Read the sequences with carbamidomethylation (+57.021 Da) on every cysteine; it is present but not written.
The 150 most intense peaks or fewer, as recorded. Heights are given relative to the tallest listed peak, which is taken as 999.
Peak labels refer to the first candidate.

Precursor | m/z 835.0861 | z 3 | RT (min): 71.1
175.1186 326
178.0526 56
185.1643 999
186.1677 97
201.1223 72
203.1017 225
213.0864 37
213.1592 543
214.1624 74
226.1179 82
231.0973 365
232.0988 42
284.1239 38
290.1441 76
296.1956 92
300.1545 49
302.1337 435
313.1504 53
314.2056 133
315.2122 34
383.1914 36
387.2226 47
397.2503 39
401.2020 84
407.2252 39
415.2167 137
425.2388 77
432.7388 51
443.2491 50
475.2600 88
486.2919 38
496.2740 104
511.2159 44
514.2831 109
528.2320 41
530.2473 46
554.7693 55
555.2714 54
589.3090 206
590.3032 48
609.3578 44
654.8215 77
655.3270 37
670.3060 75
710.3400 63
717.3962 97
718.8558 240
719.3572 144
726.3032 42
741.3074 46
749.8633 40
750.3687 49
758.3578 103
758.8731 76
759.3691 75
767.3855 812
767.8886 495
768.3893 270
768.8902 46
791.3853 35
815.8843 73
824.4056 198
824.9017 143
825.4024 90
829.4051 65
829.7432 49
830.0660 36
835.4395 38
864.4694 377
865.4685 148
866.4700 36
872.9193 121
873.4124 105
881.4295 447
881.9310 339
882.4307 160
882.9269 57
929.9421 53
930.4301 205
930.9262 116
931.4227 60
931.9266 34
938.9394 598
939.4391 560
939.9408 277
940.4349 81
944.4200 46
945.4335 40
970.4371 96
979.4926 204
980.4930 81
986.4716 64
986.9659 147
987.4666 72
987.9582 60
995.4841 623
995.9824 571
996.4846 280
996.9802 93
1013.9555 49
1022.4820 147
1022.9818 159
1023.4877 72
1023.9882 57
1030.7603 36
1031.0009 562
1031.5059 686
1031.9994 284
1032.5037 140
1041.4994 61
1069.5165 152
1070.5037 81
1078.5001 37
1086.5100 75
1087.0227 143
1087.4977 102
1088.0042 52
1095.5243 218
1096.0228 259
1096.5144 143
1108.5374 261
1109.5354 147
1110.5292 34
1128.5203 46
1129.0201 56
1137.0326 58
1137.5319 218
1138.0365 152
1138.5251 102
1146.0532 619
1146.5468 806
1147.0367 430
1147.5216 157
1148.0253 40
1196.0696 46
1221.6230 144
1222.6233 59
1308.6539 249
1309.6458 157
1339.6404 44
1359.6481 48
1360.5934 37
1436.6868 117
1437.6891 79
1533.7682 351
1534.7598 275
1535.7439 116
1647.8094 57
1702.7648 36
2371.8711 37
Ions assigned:
175.1186,y1
185.1643,a2
186.1677,a2 iso1
201.1223,int(VT)
203.1017,int(TE-CO)
213.0864,int(TE-H2O)
213.1592,b2
214.1624,b2 iso1
226.1179,int(PQ)
231.0973,int(TE)
232.0988,int(TE) iso1
284.1239,int(TEA-H2O)
290.1441,y2
296.1956,b3-H2O
300.1545,int(ALD)
302.1337,int(TEA)
313.1504,int(PQS)
314.2056,b3
315.2122,b3 iso1
401.2020,int(VTEA)
415.2167,int(TEAL)
425.2388,b4-H2O
432.7388,y7(2+)
443.2491,b4
475.2600,y4
486.2919,a5
496.2740,b5-H2O
514.2831,b5
554.7693,y9(2+)
555.2714,y9(2+) iso1
589.3090,y5
609.3578,b6-H2O
654.8215,y11(2+)
655.3270,y11(2+) iso1
670.3060,int(PQSIED)
710.3400,y12-NH3(2+)
717.3962,y6
718.8558,y12(2+)
719.3572,y12(2+) iso1
758.8731,y13-NH3(2+)
759.3691,y13-NH3(2+) iso1
767.3855,y13(2+)
767.8886,y13(2+) iso1
768.3893,y13(2+) iso2
768.8902,y13(2+) iso3
815.8843,y14-NH3(2+)
824.4056,y14(2+)
824.9017,y14(2+) iso1
825.4024,y14(2+) iso2
829.4051,p-NH3(3+)
829.7432,p-NH3(3+) iso1
864.4694,y7
865.4685,y7 iso1
866.4700,y7 iso2
872.9193,y15-NH3(2+)
881.4295,y15(2+)
881.9310,y15(2+) iso1
882.4307,y15(2+) iso2
882.9269,y15(2+) iso3
929.9421,y16-H2O(2+)
930.4301,y16-NH3(2+)
930.9262,y16-NH3(2+) iso1
931.4227,y16-NH3(2+) iso2
931.9266,y16-NH3(2+) iso3
938.9394,y16(2+)
939.4391,y16(2+) iso1
939.9408,y16(2+) iso2
940.4349,y16(2+) iso3
979.4926,y8
980.4930,y8 iso1
986.4716,y17-H2O(2+)
986.9659,y17-NH3(2+)
987.4666,y17-NH3(2+) iso1
995.4841,y17(2+)
995.9824,y17(2+) iso1
996.4846,y17(2+) iso2
996.9802,y17(2+) iso3
1022.4820,y18-NH3(2+)
1022.9818,y18-NH3(2+) iso1
1023.4877,y18-NH3(2+) iso2
1023.9882,y18-NH3(2+) iso3
1031.0009,y18(2+)
1031.5059,y18(2+) iso1
1031.9994,y18(2+) iso2
1032.5037,y18(2+) iso3
1086.5100,y19-H2O(2+)
1087.0227,y19-NH3(2+)
1095.5243,y19(2+)
1096.0228,y19(2+) iso1
1108.5374,y9
1109.5354,y9 iso1
1110.5292,y9 iso2
1137.0326,y20-H2O(2+)
1137.5319,y20-NH3(2+)
1138.0365,y20-NH3(2+) iso1
1146.0532,y20(2+)
1146.5468,y20(2+) iso1
1221.6230,y10
1222.6233,y10 iso1
1308.6539,y11
1436.6868,y12
1437.6891,y12 iso1
1533.7682,y13
1534.7598,y13 iso1
1647.8094,y14
Peptide call: LVTEALDNNPQSIEDFKNGKDR
Posterior probability: 0.99
Modifications: none | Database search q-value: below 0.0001 | Order not shown by the fragments: L1-V2, G19-K20

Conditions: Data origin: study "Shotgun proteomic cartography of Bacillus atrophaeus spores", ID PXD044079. Organism: Bacillus atrophaeus ATCC 9372. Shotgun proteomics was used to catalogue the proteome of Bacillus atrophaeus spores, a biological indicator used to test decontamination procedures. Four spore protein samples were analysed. Experimental condition: strain: ATCC 9372; material: spores; extract: SDS-PAGE single band, trypsin digest. Protease: trypsin. The spectra were recorded on Q Exactive HF.